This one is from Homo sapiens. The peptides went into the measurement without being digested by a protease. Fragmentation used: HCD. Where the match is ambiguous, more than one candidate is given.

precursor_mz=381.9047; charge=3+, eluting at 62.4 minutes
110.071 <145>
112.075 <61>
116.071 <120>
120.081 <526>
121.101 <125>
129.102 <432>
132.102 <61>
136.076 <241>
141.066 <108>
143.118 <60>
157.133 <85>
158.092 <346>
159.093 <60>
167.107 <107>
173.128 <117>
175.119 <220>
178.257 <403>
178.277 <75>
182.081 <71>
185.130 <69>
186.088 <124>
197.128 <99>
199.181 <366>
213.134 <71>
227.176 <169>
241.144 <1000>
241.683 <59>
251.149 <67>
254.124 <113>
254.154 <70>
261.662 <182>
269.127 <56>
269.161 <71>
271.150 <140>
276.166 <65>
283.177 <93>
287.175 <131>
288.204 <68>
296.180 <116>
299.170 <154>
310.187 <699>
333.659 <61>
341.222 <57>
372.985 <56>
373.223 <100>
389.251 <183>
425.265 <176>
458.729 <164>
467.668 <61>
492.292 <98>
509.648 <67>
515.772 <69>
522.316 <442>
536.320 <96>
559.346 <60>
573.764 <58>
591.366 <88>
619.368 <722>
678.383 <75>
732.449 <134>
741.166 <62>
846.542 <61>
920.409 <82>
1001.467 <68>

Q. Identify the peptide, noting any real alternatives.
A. NAILIPPHLR (secure, 99%)

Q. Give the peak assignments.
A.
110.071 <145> immonium H
112.075 <61> n/a
116.071 <120> n/a
120.081 <526> n/a
121.101 <125> n/a
129.102 <432> n/a
132.102 <61> n/a
136.076 <241> n/a
141.066 <108> n/a
143.118 <60> n/a
157.133 <85> n/a
158.092 <346> a2
159.093 <60> n/a
167.107 <107> n/a
173.128 <117> n/a
175.119 <220> y1
178.257 <403> n/a
178.277 <75> n/a
182.081 <71> n/a
185.130 <69> n/a
186.088 <124> b2
197.128 <99> n/a
199.181 <366> n/a
213.134 <71> y3^2+
227.176 <169> n/a
241.144 <1000> n/a
241.683 <59> n/a
251.149 <67> n/a
254.124 <113> n/a
254.154 <70> n/a
261.662 <182> y4^2+
269.127 <56> n/a
269.161 <71> n/a
271.150 <140> n/a
276.166 <65> n/a
283.177 <93> n/a
287.175 <131> n/a
288.204 <68> y2
296.180 <116> n/a
299.170 <154> b3
310.187 <699> y5^2+
333.659 <61> n/a
341.222 <57> n/a
372.985 <56> n/a
373.223 <100> n/a
389.251 <183> n/a
425.265 <176> y3
458.729 <164> n/a
467.668 <61> n/a
492.292 <98> n/a
509.648 <67> n/a
515.772 <69> n/a
522.316 <442> y4
536.320 <96> n/a
559.346 <60> n/a
573.764 <58> n/a
591.366 <88> n/a
619.368 <722> y5
678.383 <75> n/a
732.449 <134> y6
741.166 <62> n/a
846.542 <61> n/a
920.409 <82> n/a
1001.467 <68> n/a

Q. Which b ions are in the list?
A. b2 and b3.

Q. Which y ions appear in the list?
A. y1, y2, y3, y4, y5 and y6.

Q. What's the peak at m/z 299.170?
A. The ion at m/z 299.170 is b3, corresponding to the first 3 residues (NAI), charge 1+.